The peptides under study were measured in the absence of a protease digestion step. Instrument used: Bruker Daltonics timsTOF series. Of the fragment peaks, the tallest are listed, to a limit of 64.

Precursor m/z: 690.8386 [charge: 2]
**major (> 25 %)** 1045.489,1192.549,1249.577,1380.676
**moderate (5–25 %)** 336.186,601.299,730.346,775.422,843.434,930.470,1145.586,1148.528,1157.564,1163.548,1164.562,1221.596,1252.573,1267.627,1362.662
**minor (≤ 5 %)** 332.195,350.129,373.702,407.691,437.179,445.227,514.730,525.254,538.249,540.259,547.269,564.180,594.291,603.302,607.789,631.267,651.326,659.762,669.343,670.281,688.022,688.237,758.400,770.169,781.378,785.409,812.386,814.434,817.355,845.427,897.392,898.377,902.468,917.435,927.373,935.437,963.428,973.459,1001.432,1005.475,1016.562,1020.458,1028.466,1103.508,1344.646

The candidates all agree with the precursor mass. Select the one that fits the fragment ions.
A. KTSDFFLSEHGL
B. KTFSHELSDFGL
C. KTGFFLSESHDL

KTFSHELSDFGL, labeled B.

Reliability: high
Assigned peaks:
mz,ion
1380.676,parent
1045.489,b9
1192.549,b10
1249.577,b11
1164.562,a10
843.434,b7
730.346,b6
601.299,b5
1221.596,a11
930.470,b8
1252.573,y11
336.186,y3
350.129,internal SDF
917.435,y8
514.730,b9-NH3++
651.326,y6
902.468,a8
538.249,y5
1028.466,b9-NH3